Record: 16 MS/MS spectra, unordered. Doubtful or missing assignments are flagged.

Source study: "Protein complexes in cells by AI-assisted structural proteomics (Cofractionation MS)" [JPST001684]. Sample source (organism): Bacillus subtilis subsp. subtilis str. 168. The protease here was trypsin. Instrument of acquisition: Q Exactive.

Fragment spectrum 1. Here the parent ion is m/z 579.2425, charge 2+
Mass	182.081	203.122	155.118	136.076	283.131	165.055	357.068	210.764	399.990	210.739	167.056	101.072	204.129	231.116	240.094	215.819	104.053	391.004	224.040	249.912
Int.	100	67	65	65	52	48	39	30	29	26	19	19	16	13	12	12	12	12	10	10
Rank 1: VMDENSAQTY, more likely than not
Observed mass: 1156.470 Da
Fragment matches:
m/z 101.072: Imm-Q
m/z 104.053: Imm-M
m/z 136.076: Imm-Y
m/z 182.081: y(1)
m/z 203.122: a(2)
m/z 231.116: b(2)
m/z 283.131: y(2)

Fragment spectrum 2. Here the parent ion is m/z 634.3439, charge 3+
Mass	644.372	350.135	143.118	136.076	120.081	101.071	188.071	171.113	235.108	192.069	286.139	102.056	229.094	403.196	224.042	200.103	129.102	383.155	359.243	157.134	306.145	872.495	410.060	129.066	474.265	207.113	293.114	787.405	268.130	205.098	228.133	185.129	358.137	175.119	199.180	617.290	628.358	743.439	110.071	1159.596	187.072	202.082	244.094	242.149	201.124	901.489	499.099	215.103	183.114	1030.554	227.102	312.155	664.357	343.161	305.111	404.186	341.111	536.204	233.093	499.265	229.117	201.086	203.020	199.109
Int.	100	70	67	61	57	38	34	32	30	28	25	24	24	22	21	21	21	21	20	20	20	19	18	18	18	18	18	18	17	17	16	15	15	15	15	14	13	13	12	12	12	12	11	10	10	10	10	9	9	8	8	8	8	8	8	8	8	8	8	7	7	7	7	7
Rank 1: AVTMRDLIEEVGLD[Methyl]AVR, more likely than not
Observed mass: 1900.010 Da
Fragment matches:
m/z 102.056: Imm-E
m/z 143.118: a(2)
m/z 171.113: b(2)
m/z 175.119: y(1)
m/z 268.130: internal EVG-H2O
m/z 286.139: internal EVG
m/z 403.196: b(4)
m/z 474.265: y(4)
m/z 644.372: y(6)
m/z 743.439: y(7)
m/z 787.405: b(7)
m/z 872.495: y(8)

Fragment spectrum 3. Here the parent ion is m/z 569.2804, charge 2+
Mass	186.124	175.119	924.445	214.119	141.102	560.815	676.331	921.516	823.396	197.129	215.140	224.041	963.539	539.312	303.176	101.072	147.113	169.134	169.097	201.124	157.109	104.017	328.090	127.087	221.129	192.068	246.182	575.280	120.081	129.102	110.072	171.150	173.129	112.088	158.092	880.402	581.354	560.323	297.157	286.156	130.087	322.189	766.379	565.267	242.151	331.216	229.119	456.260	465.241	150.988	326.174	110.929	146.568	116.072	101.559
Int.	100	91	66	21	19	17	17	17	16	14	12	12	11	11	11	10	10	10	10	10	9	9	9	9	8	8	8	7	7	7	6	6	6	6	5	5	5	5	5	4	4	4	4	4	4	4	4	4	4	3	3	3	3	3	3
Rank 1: NVTFTE[Methyl]EQR, about even; or NVTFTEE[Methyl]QR, about even
Positional isomers that this scan does not fully resolve.
Taxon: Bacillus subtilis | Observed mass: 1136.546 Da
Fragment matches, assuming the first:
m/z 101.072: Imm-Q
m/z 112.088: Imm-R-NH3
m/z 120.081: Imm-F
m/z 157.109: y(1)-H2O
m/z 158.092: y(1)-NH3
m/z 173.129: internal VT-CO
m/z 175.119: y(1)
m/z 186.124: a(2)
m/z 201.124: internal VT
m/z 214.119: b(2)
m/z 297.157: b(3)-H2O
m/z 303.176: y(2)
m/z 575.280: y(4)
m/z 676.331: y(5)
m/z 823.396: y(6)
m/z 924.445: y(7)

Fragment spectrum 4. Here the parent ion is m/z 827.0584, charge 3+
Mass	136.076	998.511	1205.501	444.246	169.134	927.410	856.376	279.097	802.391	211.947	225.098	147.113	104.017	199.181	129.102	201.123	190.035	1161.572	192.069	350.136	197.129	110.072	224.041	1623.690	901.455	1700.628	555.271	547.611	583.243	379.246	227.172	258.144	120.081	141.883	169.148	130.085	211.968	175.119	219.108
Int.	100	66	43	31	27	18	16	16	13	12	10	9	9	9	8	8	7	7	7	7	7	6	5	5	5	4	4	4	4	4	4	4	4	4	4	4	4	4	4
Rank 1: SHPYE[Methyl]EVAYDIYPVEQTPAEK, about even; or SHPYEE[Methyl]VAYDIYPVEQTPAEK, about even
Positional isomers that this scan does not fully resolve.
Taxon: Bacillus subtilis | Observed mass: 2478.153 Da
Fragment matches, assuming the first:
m/z 110.072: Imm-H
m/z 129.102: y(1)-H2O
m/z 130.085: y(1)-NH3
m/z 136.076: Imm-Y
m/z 147.113: y(1)
m/z 169.134: internal PV-CO
m/z 197.129: internal PV
m/z 225.098: b(2)
m/z 258.144: y(2)-H2O
m/z 279.097: internal YD
m/z 350.136: internal AYD
m/z 444.246: y(4)
m/z 555.271: internal PVEQT
m/z 802.391: y(7)
m/z 856.376: b(7)
m/z 901.455: y(8)
m/z 927.410: b(8)
m/z 998.511: y(9)
m/z 1161.572: y(10)
m/z 1205.501: b(10)

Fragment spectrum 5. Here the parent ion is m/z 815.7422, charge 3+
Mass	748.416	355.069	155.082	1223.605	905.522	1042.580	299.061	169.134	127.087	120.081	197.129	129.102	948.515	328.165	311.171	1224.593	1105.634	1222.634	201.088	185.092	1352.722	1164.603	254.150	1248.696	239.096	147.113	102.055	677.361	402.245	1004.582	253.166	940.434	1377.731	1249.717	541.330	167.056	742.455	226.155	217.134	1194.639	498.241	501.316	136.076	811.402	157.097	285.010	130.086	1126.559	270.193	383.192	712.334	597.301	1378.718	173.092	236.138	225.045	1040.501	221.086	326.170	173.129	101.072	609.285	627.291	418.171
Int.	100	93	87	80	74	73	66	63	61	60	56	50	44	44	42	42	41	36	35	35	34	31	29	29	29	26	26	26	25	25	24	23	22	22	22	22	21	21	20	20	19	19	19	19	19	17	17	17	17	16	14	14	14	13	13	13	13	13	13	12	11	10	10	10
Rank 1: LRPSFFPFTEPSVEVDVTCFK, highly likely
Taxon: Bacillus subtilis | Observed mass: 2444.205 Da
Fragment matches:
m/z 102.055: Imm-E
m/z 120.081: Imm-F
m/z 127.087: b(2)-NH3(2+)
m/z 129.102: y(1)-H2O
m/z 130.086: y(1)-NH3
m/z 147.113: y(1)
m/z 253.166: b(2)-NH3
m/z 270.193: b(2)
m/z 498.241: y(4)
m/z 597.301: y(5)
m/z 712.334: y(6)
m/z 748.416: b(6)
m/z 811.402: y(7)
m/z 940.434: y(8)
m/z 1126.559: y(10)
m/z 1194.639: a(10)
m/z 1222.634: b(10)
m/z 1223.605: y(11)

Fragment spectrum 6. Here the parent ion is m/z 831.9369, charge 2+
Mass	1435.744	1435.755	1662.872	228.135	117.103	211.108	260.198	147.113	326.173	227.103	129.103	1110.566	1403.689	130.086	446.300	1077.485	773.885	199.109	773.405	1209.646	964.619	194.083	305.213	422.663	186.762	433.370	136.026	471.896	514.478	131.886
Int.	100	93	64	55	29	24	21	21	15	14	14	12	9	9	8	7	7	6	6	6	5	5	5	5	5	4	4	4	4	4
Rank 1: VQPEVWDVLESVIK + a sodium ion in place of a proton (+21.982 Da) (site open), about even
Observed mass: 1661.859 Da
Fragment matches:
m/z 129.103: y(1)-H2O
m/z 130.086: y(1)-NH3
m/z 147.113: y(1)
m/z 199.109: internal PE-CO
m/z 211.108: b(2)-NH3
m/z 227.103: internal PE
m/z 228.135: b(2)
m/z 260.198: y(2)
m/z 326.173: internal PEV
m/z 446.300: y(4)
m/z 773.405: y(13)-H2O(2+)
m/z 773.885: y(13)-NH3(2+)
m/z 1209.646: y(10)
m/z 1403.689: b(12)
m/z 1435.744: y(12)
m/z 1662.872: precursor

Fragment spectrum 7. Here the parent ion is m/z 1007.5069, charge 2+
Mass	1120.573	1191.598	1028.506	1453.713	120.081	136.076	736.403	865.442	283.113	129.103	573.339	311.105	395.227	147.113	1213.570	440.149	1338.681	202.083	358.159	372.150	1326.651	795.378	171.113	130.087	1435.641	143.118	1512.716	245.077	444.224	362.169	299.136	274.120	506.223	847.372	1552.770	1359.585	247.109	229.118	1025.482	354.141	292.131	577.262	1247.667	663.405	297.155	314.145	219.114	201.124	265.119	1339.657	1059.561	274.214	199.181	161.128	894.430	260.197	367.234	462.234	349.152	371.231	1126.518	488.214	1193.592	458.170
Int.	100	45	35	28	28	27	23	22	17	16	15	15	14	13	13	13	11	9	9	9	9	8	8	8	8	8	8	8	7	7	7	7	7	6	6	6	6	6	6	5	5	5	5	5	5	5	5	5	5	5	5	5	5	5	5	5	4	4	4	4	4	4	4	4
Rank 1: VAFGSVDFAPC[+71.0371]ADFE[+14.0157]LLK, less likely
Observed mass: 2012.999 Da
Fragment matches:
m/z 120.081: Imm-F
m/z 129.103: y(1)-H2O
m/z 130.087: y(1)-NH3
m/z 143.118: a(2)
m/z 147.113: y(1)
m/z 171.113: b(2)
m/z 260.197: y(2)
m/z 274.120: internal FGS-H2O
m/z 292.131: internal FGS
m/z 362.169: internal VDF
m/z 444.224: b(5)-H2O
m/z 458.170: internal PC[+71.0371]AD
m/z 462.234: b(5)
m/z 663.405: y(5)
m/z 894.430: b(9)
m/z 1120.573: y(9)
m/z 1191.598: y(10)
m/z 1338.681: y(11)
m/z 1453.713: y(12)
m/z 1552.770: y(13)

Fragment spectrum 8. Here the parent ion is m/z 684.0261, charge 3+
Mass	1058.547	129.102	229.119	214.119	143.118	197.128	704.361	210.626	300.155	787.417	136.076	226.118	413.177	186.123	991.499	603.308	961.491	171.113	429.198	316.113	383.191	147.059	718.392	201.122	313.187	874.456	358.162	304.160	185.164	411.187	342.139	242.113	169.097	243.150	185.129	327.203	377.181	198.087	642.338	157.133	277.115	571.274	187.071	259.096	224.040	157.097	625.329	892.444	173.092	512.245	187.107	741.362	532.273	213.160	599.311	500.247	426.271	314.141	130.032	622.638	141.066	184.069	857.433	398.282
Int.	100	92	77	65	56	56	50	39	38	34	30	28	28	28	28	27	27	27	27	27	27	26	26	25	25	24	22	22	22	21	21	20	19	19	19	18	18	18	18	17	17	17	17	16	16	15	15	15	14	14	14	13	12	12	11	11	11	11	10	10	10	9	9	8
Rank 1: KPYVMVC[+71.0371]VPSGITAVEER as its M+1 isotope, highly likely
Taxon: Bacillus subtilis | Observed mass: 2049.056 Da (M+1 peak)
Fragment matches:
m/z 136.076: Imm-Y
m/z 242.113: internal PSG
m/z 300.155: internal AVE
m/z 304.160: y(2)
m/z 358.162: internal VEE
m/z 429.198: internal AVEE
m/z 532.273: y(4)
m/z 603.308: y(5)
m/z 704.361: y(6)
m/z 718.392: b(6)
m/z 857.433: y(8)-NH3
m/z 874.456: y(8)
m/z 892.444: b(7)
m/z 961.491: y(9)
m/z 991.499: b(8)
m/z 1058.547: y(10)

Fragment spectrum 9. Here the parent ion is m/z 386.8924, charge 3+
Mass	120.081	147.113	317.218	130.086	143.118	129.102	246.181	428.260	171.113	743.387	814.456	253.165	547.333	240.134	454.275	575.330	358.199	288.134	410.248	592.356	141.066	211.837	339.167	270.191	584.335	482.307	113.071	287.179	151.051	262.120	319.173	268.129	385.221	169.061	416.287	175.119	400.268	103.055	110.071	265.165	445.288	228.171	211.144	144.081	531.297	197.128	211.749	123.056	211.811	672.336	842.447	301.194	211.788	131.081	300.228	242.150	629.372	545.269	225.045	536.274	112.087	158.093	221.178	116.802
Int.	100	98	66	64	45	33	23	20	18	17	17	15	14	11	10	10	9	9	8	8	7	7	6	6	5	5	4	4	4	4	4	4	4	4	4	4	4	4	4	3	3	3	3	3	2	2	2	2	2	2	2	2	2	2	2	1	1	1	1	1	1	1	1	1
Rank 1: LRGTFN[Ammonia-loss]AVAVK, more likely than not
Observed mass: 1157.655 Da
Fragment matches:
m/z 112.087: Imm-R-NH3
m/z 120.081: Imm-F
m/z 129.102: y(1)-H2O
m/z 130.086: y(1)-NH3
m/z 141.066: internal N[Ammonia-loss]A-CO
m/z 143.118: internal AV-CO
m/z 147.113: y(1)
m/z 169.061: internal N[Ammonia-loss]A
m/z 171.113: internal AV
m/z 228.171: y(2)-H2O
m/z 242.150: internal AVA
m/z 246.181: y(2)
m/z 253.165: b(2)-NH3
m/z 268.129: internal N[Ammonia-loss]AV
m/z 270.191: b(2)
m/z 317.218: y(3)
m/z 339.167: internal N[Ammonia-loss]AVA
m/z 400.268: a(4)
m/z 410.248: b(4)-H2O
m/z 416.287: y(4)
m/z 428.260: b(4)
m/z 547.333: a(5)
m/z 575.330: b(5)
m/z 584.335: y(6)
m/z 672.336: b(6)
m/z 743.387: b(7)
m/z 814.456: y(8)-H2O
m/z 842.447: b(8)

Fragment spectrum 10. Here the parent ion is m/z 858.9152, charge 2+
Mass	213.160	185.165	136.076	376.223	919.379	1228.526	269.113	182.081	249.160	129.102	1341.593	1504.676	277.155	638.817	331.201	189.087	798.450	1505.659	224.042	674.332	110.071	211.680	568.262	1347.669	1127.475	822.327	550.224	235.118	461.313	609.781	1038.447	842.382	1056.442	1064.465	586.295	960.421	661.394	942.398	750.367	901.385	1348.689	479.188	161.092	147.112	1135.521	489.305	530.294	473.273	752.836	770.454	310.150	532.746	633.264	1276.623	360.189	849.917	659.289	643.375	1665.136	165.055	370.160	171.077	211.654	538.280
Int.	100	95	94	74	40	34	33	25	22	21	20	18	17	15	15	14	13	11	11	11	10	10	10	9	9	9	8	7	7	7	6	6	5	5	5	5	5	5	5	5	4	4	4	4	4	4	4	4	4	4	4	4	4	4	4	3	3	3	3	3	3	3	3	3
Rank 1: VLYITAHPHDEATSY, almost certain
Elemental formula: C78H113N19O25 | Error: +0.2 ppm | Intensity explained: 81% | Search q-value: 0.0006 | Taxon: Bacillus subtilis | Observed mass: 1715.816 Da
Fragment matches:
m/z 110.071: Imm-H
m/z 136.076: Imm-Y
m/z 161.092: internal TS-CO
m/z 171.077: internal TS-H2O
m/z 182.081: y(1)
m/z 185.165: a(2)
m/z 189.087: internal TS
m/z 213.160: b(2)
m/z 235.118: internal HP
m/z 249.160: internal LY-CO
m/z 269.113: y(2)
m/z 277.155: internal LY
m/z 310.150: internal TAH
m/z 370.160: y(3)
m/z 376.223: b(3)
m/z 461.313: a(4)
m/z 479.188: internal PHDE
m/z 489.305: b(4)
m/z 550.224: internal PHDEA
m/z 638.817: b(11)(2+)
m/z 643.375: b(6)-H2O
m/z 661.394: b(6)
m/z 674.332: b(12)(2+)
m/z 752.836: y(13)(2+)
m/z 770.454: a(7)
m/z 798.450: b(7)
m/z 822.327: y(7)
m/z 849.917: precursor-H2O(2+)
m/z 919.379: y(8)
m/z 1056.442: y(9)
m/z 1127.475: y(10)
m/z 1228.526: y(11)
m/z 1276.623: b(11)
m/z 1341.593: y(12)
m/z 1347.669: b(12)
m/z 1504.676: y(13)

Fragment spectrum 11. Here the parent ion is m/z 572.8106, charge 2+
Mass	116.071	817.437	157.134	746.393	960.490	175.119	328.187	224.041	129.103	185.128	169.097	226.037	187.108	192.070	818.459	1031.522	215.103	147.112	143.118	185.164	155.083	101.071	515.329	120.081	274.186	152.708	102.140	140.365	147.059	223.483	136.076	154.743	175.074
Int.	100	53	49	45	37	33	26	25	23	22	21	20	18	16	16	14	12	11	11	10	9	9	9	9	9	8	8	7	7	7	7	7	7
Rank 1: LAE[+14.0157]AGC[+71.0371]QIVR, about even
Observed mass: 1143.607 Da
Fragment matches:
m/z 101.071: Imm-Q
m/z 157.134: a(2)
m/z 175.119: y(1)
m/z 185.128: b(2)
m/z 187.108: internal AE[+14.0157]-CO
m/z 215.103: internal AE[+14.0157]
m/z 274.186: y(2)
m/z 328.187: b(3)
m/z 515.329: y(4)
m/z 746.393: y(6)
m/z 817.437: y(7)
m/z 960.490: y(8)
m/z 1031.522: y(9)

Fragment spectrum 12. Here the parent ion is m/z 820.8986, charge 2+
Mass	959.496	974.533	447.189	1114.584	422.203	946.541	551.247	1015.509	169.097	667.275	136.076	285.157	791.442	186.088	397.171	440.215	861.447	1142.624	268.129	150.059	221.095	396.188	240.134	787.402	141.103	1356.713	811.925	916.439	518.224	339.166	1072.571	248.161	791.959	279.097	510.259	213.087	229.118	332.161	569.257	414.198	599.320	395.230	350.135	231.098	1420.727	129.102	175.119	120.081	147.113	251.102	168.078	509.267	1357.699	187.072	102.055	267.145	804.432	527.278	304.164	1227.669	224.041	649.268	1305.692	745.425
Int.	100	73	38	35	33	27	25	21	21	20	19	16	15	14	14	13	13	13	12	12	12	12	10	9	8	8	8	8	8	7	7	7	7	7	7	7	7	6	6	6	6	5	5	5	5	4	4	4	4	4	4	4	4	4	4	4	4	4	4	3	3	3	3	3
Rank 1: RYIEELGLPAYDAM, highly likely
Elemental formula: C74H113N17O23S | Error: -5.4 ppm | Intensity explained: 35% | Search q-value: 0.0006 | Taxon: Bacillus subtilis | Observed mass: 1639.783 Da
Fragment matches:
m/z 102.055: Imm-E
m/z 136.076: Imm-Y
m/z 150.059: y(1)
m/z 221.095: y(2)
m/z 332.161: internal PAY
m/z 350.135: internal AYD
m/z 447.189: internal PAYD
m/z 518.224: internal PAYDA
m/z 649.268: y(6)-H2O
m/z 667.275: y(6)
m/z 787.402: b(6)-NH3
m/z 804.432: b(6)
m/z 861.447: b(7)
m/z 946.541: a(8)
m/z 974.533: b(8)
m/z 1142.624: b(10)
m/z 1305.692: b(11)
m/z 1420.727: b(12)

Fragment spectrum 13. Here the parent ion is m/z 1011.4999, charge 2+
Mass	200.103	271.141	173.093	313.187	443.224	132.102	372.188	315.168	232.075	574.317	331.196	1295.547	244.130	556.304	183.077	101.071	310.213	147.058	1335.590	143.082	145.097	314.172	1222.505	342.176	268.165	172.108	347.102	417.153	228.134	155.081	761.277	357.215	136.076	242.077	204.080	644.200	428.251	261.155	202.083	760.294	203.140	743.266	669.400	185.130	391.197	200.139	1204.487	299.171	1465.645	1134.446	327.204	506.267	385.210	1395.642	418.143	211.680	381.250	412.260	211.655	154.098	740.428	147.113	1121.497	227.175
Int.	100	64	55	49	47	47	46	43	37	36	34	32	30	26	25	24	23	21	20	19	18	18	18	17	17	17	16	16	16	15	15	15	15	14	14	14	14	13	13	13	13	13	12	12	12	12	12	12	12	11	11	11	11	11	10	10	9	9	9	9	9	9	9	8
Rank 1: GC[+71.0371]N[+0.9840]AEDVYNLALITAAQAL, highly likely
Taxon: Bacillus subtilis | Observed mass: 2020.985 Da
Fragment matches:
m/z 101.071: Imm-Q
m/z 132.102: y(1)
m/z 136.076: Imm-Y
m/z 185.130: y(2)-H2O
m/z 203.140: y(2)
m/z 204.080: a(2)
m/z 232.075: b(2)
m/z 244.130: internal TAA
m/z 271.141: internal AAQ
m/z 299.171: internal NLA
m/z 313.187: y(3)-H2O
m/z 314.172: y(3)-NH3
m/z 331.196: y(3)
m/z 342.176: internal AAQA
m/z 347.102: b(3)
m/z 357.215: internal ITAA
m/z 372.188: internal TAAQ
m/z 385.210: y(4)-NH3
m/z 391.197: internal YNL
m/z 418.143: b(4)
m/z 556.304: y(6)-H2O
m/z 574.317: y(6)
m/z 644.200: b(6)-H2O
m/z 669.400: y(7)-H2O
m/z 743.266: b(7)-H2O
m/z 761.277: b(7)
m/z 1134.446: b(10)-NH3
m/z 1204.487: b(11)-H2O
m/z 1222.505: b(11)
m/z 1335.590: b(12)

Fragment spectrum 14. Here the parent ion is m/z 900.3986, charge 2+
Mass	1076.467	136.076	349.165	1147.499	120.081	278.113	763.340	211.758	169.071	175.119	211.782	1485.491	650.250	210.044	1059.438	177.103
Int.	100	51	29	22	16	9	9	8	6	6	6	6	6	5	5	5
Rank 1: GGYFDLAPTDLGEN[+0.9840]C[+71.0371]R, highly likely
Taxon: Bacillus subtilis | Observed mass: 1798.783 Da
Fragment matches:
m/z 120.081: Imm-F
m/z 136.076: Imm-Y
m/z 175.119: y(1)
m/z 278.113: b(3)
m/z 349.165: y(2)
m/z 650.250: y(5)
m/z 763.340: y(6)
m/z 1059.438: y(9)-NH3
m/z 1076.467: y(9)
m/z 1147.499: y(10)

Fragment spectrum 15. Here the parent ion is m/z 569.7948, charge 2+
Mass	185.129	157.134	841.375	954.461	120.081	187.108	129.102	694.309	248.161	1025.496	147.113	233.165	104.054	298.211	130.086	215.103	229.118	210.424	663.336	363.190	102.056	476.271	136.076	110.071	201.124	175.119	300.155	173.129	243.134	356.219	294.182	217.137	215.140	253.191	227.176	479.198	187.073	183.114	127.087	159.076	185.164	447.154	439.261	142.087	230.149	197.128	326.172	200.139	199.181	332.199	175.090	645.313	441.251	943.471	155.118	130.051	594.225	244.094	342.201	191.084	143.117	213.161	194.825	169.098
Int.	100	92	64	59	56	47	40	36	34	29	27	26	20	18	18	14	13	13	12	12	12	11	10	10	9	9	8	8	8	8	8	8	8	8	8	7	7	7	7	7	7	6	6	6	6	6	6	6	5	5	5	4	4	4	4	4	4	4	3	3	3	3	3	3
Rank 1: IALFCDIDTK, highly likely
Taxon: Bacillus subtilis | Observed mass: 1137.575 Da
Fragment matches:
m/z 120.081: Imm-F
m/z 129.102: y(1)-H2O
m/z 130.086: y(1)-NH3
m/z 147.113: y(1)
m/z 157.134: a(2)
m/z 185.129: b(2)
m/z 201.124: internal DI-CO
m/z 229.118: internal DI
m/z 230.149: y(2)-H2O
m/z 248.161: y(2)
m/z 298.211: b(3)
m/z 332.199: internal ALF
m/z 363.190: y(3)
m/z 447.154: internal CDID
m/z 476.271: y(4)
m/z 479.198: internal LFCD
m/z 645.313: b(6)-H2O
m/z 694.309: y(6)
m/z 841.375: y(7)
m/z 954.461: y(8)
m/z 1025.496: y(9)

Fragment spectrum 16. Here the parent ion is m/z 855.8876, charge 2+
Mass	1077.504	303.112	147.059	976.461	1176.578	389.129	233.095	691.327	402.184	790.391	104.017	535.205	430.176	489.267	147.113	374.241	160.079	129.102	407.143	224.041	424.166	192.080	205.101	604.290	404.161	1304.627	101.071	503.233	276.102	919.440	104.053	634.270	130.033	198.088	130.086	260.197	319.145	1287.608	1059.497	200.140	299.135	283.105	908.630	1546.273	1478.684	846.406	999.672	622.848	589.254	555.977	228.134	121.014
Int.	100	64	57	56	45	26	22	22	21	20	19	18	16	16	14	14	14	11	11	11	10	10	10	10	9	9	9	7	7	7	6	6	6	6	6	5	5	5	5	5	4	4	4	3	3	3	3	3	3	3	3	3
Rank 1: MTC[+71.0371]QVTGEVSDDNLK, highly likely
Taxon: Bacillus subtilis | Observed mass: 1709.761 Da
Fragment matches:
m/z 101.071: Imm-Q
m/z 104.053: Imm-M
m/z 129.102: y(1)-H2O
m/z 130.086: y(1)-NH3
m/z 147.113: y(1)
m/z 200.140: internal QV-CO
m/z 205.101: a(2)
m/z 228.134: internal QV
m/z 233.095: b(2)
m/z 260.197: y(2)
m/z 276.102: internal TC[+71.0371]
m/z 303.112: internal C[+71.0371]Q
m/z 374.241: y(3)
m/z 389.129: b(3)-H2O
m/z 402.184: internal C[+71.0371]QV
m/z 404.161: internal TC[+71.0371]Q
m/z 407.143: b(3)
m/z 489.267: y(4)
m/z 503.233: internal TC[+71.0371]QV
m/z 535.205: b(4)
m/z 604.290: y(5)
m/z 634.270: b(5)
m/z 691.327: y(6)
m/z 790.391: y(7)
m/z 919.440: y(8)
m/z 976.461: y(9)
m/z 1059.497: y(10)-H2O
m/z 1077.504: y(10)
m/z 1176.578: y(11)
m/z 1287.608: y(12)-NH3
m/z 1304.627: y(12)
m/z 1478.684: y(13)